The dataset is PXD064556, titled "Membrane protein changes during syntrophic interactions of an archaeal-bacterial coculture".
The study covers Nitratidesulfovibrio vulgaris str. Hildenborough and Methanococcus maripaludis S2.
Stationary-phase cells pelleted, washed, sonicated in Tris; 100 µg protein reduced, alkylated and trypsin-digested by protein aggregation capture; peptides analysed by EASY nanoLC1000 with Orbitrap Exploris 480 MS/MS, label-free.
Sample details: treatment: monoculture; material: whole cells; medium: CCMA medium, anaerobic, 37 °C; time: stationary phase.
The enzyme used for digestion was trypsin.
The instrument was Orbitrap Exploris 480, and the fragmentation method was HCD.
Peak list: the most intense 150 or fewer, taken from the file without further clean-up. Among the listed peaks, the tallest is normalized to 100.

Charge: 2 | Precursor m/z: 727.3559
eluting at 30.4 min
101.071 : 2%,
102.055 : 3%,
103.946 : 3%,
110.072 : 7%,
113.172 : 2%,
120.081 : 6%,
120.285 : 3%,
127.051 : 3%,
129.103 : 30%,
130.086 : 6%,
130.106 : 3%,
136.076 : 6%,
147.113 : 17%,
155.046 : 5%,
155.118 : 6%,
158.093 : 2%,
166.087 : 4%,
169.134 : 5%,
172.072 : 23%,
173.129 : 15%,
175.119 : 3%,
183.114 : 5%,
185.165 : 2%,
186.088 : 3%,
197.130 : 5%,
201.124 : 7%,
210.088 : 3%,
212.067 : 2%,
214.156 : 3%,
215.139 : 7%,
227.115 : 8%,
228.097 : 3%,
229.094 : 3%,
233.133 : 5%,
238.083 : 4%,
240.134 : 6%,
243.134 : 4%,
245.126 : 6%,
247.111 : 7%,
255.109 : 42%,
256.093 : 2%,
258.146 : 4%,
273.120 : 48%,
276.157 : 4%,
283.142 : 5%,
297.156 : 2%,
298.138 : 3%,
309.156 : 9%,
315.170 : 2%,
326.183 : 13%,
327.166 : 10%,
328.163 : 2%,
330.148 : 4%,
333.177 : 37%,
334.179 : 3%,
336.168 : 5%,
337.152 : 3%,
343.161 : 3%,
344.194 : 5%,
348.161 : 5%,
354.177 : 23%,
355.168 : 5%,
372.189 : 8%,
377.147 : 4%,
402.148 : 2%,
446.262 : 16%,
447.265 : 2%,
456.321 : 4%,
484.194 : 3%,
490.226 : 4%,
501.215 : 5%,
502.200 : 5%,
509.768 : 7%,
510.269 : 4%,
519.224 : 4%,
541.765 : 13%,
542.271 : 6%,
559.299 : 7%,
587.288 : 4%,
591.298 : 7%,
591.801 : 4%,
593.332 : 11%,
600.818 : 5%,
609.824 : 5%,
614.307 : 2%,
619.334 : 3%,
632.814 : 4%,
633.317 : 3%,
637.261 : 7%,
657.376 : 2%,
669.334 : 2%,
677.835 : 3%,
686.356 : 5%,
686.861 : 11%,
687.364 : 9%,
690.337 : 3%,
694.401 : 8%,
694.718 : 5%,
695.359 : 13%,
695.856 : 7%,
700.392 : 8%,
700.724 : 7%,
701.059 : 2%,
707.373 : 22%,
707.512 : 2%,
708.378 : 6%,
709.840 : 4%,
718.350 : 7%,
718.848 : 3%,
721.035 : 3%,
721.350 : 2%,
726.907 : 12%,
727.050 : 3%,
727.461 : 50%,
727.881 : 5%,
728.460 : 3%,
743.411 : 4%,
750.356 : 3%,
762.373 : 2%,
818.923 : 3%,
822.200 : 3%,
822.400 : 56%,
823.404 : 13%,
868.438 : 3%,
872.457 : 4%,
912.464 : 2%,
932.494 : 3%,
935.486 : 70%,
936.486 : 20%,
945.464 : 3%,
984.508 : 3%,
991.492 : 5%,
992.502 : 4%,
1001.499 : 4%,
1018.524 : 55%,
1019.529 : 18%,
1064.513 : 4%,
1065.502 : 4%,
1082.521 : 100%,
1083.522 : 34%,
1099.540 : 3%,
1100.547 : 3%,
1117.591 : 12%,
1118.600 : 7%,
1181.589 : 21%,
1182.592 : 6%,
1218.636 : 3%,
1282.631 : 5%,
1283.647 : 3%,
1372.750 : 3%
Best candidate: GNTVM(ox)IDNFLGEK 0.99
Formula: C62H100N16O22S | Cleavages seen: 11 of 12 | From protein: Large ribosomal subunit protein uL6 (rpl6, Q6LXD7) | Position in protein: 105-117 | Protein's organism: Methanococcus maripaludis | Residues the ladder does not order: G1-N2
Peak labels: 102.055 imm. E, 120.081 imm. F, 129.103 y1-H2O+, 130.086 y1-NH3+, 130.106 y1-H2O+ isotope, 147.113 y1+, 155.046 b2-NH3+, 172.072 b2+, 173.129 int(TV-CO), 183.114 int(TV-H2O), 201.124 int(TV), 245.126 a3+, 247.111 int(VM(ox)), 255.109 b3-H2O+, 256.093 b3-NH3+, 258.146 y2-H2O+, 273.120 b3+, 276.157 y2+, 315.170 y3-H2O+, 330.148 int(TVM(ox)-H2O), 333.177 y3+, 334.179 y3+ isotope, 343.161 int(IDN), 344.194 a4+, 348.161 int(TVM(ox)), 354.177 b4-H2O+, 372.189 b4+, 377.147 int(DNF), 446.262 y4+, 447.265 y4+ isotope, 501.215 b5-H2O+, 502.200 b5-NH3+, 509.768 y9-CH4SO++, 510.269 y9-CH4SO++ isotope, 519.224 b5+, 541.765 y9++, 542.271 y9++ isotope, 559.299 y10-CH4SO++, 591.298 y10++, 591.801 y10++ isotope, 593.332 y5+, 632.814 y11-H2O++, 633.317 y11-H2O++ isotope, 695.359 parent-CH4SO++, 695.856 parent-CH4SO++ isotope, 707.373 y6+, 708.378 y6+ isotope, 718.350 parent-H2O++, 718.848 parent-H2O++ isotope, 822.400 y7+, 823.404 y7+ isotope, 935.486 y8+, 936.486 y8+ isotope, 1018.524 y9-CH4SO+, 1019.529 y9-CH4SO+ isotope, 1064.513 y9-H2O+, 1065.502 y9-NH3+, 1082.521 y9+, 1083.522 y9+ isotope, 1117.591 y10-CH4SO+, 1118.600 y10-CH4SO+ isotope, 1181.589 y10+, 1182.592 y10+ isotope, 1218.636 y11-CH4SO+, 1282.631 y11+